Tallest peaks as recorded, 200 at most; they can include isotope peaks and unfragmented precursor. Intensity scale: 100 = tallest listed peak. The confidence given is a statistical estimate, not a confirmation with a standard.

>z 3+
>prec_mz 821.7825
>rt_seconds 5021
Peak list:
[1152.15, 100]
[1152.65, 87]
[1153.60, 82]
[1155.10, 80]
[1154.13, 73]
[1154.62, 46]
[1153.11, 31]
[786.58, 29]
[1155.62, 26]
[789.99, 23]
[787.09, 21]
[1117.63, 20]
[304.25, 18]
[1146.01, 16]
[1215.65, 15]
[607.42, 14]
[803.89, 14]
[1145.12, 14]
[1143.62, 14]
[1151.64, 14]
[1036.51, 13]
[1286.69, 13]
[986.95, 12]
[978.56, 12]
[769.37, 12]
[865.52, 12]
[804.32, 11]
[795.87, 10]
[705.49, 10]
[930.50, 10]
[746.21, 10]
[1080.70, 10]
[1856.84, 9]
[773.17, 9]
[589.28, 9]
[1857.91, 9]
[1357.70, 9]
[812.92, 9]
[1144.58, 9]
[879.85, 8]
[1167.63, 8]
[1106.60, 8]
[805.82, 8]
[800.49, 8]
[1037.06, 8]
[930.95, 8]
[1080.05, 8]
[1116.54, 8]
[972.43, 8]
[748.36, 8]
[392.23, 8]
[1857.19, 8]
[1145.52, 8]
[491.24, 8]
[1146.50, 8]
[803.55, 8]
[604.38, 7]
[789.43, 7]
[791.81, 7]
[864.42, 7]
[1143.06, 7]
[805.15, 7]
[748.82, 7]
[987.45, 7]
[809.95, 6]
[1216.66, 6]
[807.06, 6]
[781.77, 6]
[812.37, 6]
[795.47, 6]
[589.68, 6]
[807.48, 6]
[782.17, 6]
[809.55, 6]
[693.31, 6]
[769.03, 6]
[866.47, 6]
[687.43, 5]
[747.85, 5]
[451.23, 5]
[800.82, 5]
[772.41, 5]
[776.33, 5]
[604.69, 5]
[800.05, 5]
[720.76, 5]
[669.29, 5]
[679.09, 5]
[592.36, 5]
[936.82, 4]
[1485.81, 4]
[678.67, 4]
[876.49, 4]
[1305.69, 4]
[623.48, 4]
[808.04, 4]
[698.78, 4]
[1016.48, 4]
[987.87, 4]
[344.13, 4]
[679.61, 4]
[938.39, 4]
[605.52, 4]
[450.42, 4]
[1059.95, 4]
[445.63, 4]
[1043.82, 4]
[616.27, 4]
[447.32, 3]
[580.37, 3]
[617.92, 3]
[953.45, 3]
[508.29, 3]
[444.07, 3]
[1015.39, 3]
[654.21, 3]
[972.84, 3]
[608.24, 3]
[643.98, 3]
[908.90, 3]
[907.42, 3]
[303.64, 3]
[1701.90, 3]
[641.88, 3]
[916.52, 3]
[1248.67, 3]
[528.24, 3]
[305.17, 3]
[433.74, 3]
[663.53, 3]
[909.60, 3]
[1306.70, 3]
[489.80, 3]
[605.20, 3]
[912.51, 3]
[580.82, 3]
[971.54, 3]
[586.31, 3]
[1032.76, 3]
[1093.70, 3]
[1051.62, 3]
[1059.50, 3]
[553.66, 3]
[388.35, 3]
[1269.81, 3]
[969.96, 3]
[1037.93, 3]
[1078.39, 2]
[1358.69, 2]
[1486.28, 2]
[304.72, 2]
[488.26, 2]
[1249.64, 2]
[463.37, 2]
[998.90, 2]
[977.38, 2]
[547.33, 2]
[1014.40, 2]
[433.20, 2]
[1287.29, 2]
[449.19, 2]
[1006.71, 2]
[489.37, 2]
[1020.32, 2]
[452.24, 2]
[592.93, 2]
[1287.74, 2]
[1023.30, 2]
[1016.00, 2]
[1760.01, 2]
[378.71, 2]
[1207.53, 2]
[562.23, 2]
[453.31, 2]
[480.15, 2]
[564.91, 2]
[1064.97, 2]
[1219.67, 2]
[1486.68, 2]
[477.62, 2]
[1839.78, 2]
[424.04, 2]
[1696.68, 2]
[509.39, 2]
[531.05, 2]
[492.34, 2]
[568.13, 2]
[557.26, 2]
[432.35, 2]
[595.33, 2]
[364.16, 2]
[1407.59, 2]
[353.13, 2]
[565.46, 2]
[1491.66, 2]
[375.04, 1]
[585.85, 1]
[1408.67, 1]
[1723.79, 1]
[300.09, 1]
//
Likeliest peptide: (+304.21)-SVLTC(+57.02)LQAAGWSYDK(+304.21)R
Reliability: 0.90
Monoisotopic mass: 2462.3237 Da; Precursor mass error: +0.8 ppm; Explained intensity: 18%; Source protein: non-specific serine/threonine protein kinase (KY5_4129c, A0A291QCC8); Species: Streptomyces formicae
Peak identities: 304.25 = y2^2+, 392.23 = b1, 463.37 = a2, 491.24 = b2, 492.34 = b2 isotope, 589.28 = b8^2+ or y2-H2O, 604.38 = b3, 607.42 = y2, 608.24 = y2 isotope, 705.49 = b4, 746.21 = b11^2+, 789.99 = b12^2+, 865.52 = b5, 866.47 = b5 isotope, 879.85 = y12^2+, 930.50 = y13^2+, 978.56 = b6, 986.95 = y14^2+, 1036.51 = y15^2+, 1106.60 = b7, 1145.12 = b15^2+, 1215.65 = y7, 1216.66 = y7 isotope, 1248.67 = b9, 1249.64 = b9 isotope, 1286.69 = y8, 1305.69 = b10, 1306.70 = b10 isotope, 1357.70 = y9, 1358.69 = y9 isotope, 1485.81 = y10, 1856.84 = b14

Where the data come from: Taxon: Streptomyces formicae. Sample details: material: whole-cell biomass; medium: SFM agar; time: 5 days growth. Digestion enzyme: trypsin. Spectra were recorded on Orbitrap Eclipse using CID fragmentation. Expect fragment mass errors of up to 0.5 m/z.